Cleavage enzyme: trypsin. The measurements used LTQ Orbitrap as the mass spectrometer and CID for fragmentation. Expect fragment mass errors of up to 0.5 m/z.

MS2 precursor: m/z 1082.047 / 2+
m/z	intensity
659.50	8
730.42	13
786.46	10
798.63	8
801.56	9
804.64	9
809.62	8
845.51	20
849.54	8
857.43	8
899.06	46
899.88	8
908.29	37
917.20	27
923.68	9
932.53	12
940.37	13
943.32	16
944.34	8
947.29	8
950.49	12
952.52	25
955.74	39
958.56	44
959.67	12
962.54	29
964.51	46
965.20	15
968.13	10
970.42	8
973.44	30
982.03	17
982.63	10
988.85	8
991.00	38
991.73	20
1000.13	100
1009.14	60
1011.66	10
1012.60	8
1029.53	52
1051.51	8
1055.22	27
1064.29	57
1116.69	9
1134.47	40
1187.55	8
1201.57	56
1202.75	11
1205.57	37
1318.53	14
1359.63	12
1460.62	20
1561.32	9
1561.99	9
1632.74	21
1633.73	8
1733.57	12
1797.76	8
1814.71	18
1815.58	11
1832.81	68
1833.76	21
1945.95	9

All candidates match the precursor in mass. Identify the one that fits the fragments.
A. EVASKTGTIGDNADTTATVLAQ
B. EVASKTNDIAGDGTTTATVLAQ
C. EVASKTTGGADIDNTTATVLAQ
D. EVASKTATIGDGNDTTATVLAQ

Candidate B.

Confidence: probable
Assignments: {"730.42": "b7", "786.46": "y8-18", "845.51": "b8", "932.53": "y19^2", "940.37": "b9-18", "958.56": "b9", "959.67": "b9 isotope", "962.54": "y10", "968.13": "y20^2", "973.44": "b20^2", "1009.14": "b21^2", "1029.53": "b10", "1134.47": "y12", "1187.55": "y13-18", "1201.57": "b12", "1202.75": "b12 isotope", "1205.57": "y13", "1318.53": "y14", "1359.63": "b14", "1460.62": "b15", "1632.74": "b17", "1633.73": "b17 isotope", "1832.81": "b19", "1833.76": "b19 isotope", "1945.95": "b20"}